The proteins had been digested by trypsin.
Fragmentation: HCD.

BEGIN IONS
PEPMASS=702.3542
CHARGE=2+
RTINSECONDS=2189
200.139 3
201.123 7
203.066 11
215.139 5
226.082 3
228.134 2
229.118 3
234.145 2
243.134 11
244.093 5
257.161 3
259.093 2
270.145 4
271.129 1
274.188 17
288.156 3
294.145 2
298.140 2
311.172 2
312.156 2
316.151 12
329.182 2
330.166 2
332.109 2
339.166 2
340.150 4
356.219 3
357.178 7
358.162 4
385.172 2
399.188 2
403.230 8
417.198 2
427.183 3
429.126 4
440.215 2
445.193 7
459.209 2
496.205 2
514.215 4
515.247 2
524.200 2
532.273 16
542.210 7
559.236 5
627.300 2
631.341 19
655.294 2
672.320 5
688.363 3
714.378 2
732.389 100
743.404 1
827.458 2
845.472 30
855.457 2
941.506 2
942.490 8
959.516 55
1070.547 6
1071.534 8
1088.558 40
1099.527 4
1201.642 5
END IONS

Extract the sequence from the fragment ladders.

Precursor m/z 702.3542, charge 2+, neutral mass 1402.694 Da.

The y ladder begins at 19.018 (water plus a proton) and is read from the C-terminus:
y2 274.188: +255.170 = a gap consistent with R + V
y3 403.230: +129.042 = E
y4 532.273: +129.043 = E
y5 631.341: +99.068 = V
y6 732.389: +101.048 = T
y7 845.472: +113.083 = L/I
y8 959.516: +114.044 = N
y9 1088.558: +129.042 = E
y10 1201.642: +113.084 = L/I
What remains between the final y ion and the whole peptide (MH+)? 202.06 = a gap consistent with A + M, or C + V, or D + S

Beginning at a proton (1.007), read the b ions from the N-terminus:
b2 203.066: +202.059 = a gap consistent with A + M, or C + V, or D + S
b3 316.151: +113.085 = L/I
b4 445.193: +129.042 = E
b5 559.236: +114.043 = N
b6 672.320: +113.084 = L/I

So far the sequence reads [gap 202.059]LENLTVEE[gap 255.170], with masses in place of the unread parts. L is written for L/I.

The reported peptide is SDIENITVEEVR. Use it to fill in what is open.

202.059 = SD (calculated 202.059)
255.170 = VR (calculated 255.170)
The peptide's calculated mass is 1402.694 Da.

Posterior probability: 99%
Peaks accounted for:
200.14	int(NI-CO)
201.12	int(TV)
203.07	b(2)
215.14	int(IT)
226.08	int(EN-H2O)
228.13	int(NI)
229.12	int(DI)
243.13	int(IE)
244.09	int(EN)
257.16	y(2)-NH3
259.09	int(EE)
274.19	y(2)
288.16	a(3)
298.14	b(3)-H2O
311.17	int(NIT-H2O)
312.16	int(TVE-H2O)
316.15	b(3)
329.18	int(NIT)
330.17	int(TVE)
339.17	int(IEN-H2O)
340.15	int(DIE-H2O)
357.18	int(IEN)
358.16	int(DIE)
403.23	y(3)
417.20	a(4)
427.18	b(4)-H2O
445.19	b(4)
459.21	int(TVEE)
515.25	y(4)-NH3
532.27	y(4)
542.21	b(5)-NH3
559.24	b(5)
631.34	y(5)
655.29	b(6)-NH3
672.32	b(6)
714.38	y(6)-H2O
732.39	y(6)
827.46	y(7)-H2O
845.47	y(7)
941.51	y(8)-H2O
942.49	y(8)-NH3
959.52	y(8)
1070.55	y(9)-H2O
1071.53	y(9)-NH3
1088.56	y(9)
1201.64	y(10)